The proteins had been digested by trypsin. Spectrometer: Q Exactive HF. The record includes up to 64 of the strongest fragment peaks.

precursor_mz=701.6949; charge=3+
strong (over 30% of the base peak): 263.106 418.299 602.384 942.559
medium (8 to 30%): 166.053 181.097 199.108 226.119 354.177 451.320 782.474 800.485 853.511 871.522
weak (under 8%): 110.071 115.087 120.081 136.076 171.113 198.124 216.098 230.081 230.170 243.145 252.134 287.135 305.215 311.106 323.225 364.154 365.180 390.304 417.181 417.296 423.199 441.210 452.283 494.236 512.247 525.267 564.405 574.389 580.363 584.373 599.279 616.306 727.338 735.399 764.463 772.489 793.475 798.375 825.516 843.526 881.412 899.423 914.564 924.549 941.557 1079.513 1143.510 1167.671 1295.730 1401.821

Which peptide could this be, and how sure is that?
[+304.2071]-LPSPTAAPQQSASQATPM[+15.9949] (very high, 98%)

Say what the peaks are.
166.053  y1
263.106  y2
364.154  y3
418.299  b1
602.384  b3
800.485  b5
871.522  b6
942.559  b7
1167.671  b9
1295.730  b10
199.108  y2-CH4SO
417.181  y4-H2O
1143.510  y11-H2O
584.373  b3-H2O
782.474  b5-H2O
853.511  b6-H2O
924.549  b7-H2O
390.304  a1
574.389  a3
772.489  a5
843.526  a6
914.564  a7
198.124  PQ-CO internal
216.098  QS internal
226.119  PQ internal
287.135  QSA internal
354.177  PQQ internal
441.210  PQQS internal
512.247  PQQSA internal
525.267  PSPTAA internal
599.279  PQQSAS internal
305.215  tag ion

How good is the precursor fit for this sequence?
Calculated m/z 701.6952 implies an error of -0.5 ppm.

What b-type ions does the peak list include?
b1, b3, b5, b6, b7, b9 and b10.